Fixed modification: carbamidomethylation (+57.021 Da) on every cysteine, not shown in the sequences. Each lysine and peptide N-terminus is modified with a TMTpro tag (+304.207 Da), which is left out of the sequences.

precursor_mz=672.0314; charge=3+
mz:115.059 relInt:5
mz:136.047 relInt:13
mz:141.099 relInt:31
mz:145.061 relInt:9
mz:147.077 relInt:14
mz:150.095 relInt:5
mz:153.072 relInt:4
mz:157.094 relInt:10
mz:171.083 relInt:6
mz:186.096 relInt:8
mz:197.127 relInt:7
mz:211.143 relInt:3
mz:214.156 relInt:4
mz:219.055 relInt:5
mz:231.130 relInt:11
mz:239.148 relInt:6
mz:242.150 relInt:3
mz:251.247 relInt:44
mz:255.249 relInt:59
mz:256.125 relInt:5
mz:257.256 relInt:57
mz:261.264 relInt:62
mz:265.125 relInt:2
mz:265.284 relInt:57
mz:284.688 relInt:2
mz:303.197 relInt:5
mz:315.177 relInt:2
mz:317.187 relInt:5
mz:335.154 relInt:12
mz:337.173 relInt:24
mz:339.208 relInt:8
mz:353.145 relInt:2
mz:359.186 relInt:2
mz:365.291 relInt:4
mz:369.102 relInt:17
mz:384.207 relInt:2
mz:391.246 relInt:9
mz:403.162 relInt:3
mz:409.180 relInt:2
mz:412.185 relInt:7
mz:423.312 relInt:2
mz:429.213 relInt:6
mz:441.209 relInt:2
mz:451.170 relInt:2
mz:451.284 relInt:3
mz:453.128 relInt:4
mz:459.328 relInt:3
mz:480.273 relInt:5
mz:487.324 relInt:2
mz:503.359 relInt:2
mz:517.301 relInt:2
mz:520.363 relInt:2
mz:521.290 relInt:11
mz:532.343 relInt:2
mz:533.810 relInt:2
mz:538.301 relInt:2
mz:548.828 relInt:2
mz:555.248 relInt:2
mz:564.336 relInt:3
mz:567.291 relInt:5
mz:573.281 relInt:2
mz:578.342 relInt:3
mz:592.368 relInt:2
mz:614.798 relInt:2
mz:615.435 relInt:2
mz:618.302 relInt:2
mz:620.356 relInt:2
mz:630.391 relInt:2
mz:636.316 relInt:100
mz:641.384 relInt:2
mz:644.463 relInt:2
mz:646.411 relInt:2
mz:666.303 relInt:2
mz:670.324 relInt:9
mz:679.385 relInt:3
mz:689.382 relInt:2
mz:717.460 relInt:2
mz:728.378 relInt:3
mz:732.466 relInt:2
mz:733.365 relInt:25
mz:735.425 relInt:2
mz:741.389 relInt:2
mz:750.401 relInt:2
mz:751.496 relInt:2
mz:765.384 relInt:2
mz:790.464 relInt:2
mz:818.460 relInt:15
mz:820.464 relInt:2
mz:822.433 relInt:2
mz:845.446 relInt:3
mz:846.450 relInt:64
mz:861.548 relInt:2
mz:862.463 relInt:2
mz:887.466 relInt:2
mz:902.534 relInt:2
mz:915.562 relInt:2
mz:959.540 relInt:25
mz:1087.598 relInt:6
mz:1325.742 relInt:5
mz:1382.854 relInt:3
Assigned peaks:
* 147.08 = y1 +Q
* 429.21 = y4 +PAN
* 521.29 = b2 +TD
* 636.32 = b3 +D
* 733.37 = b4 +P
* 846.45 = b5 +L
* 959.54 = b6 +L
* 1087.60 = b7 +Q
* 412.19 = y4-NH3
* 555.25 = y6-H2O
* 618.30 = b3-H2O
* 818.46 = a5
Candidate peptides: {"TDDPLLQLLQGSPANQ": 0.99}
PTMs: only the fixed ones; Chemical formula: C81[13C]7H145N21[15N]2O30; Explained intensity: 30%; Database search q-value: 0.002; Protein match: m7GpppX diphosphatase (Dcps, G3HFJ1); Protein's organism: Cricetulus griseus; Observed mass: 2013.072 Da; Order taken from the database: T1-D2, L8-S12, P13-N15

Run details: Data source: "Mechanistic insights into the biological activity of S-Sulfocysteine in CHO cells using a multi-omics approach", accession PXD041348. Sample: Cricetulus griseus. The enzyme used for digestion was trypsin. MS used: timsTOF Pro.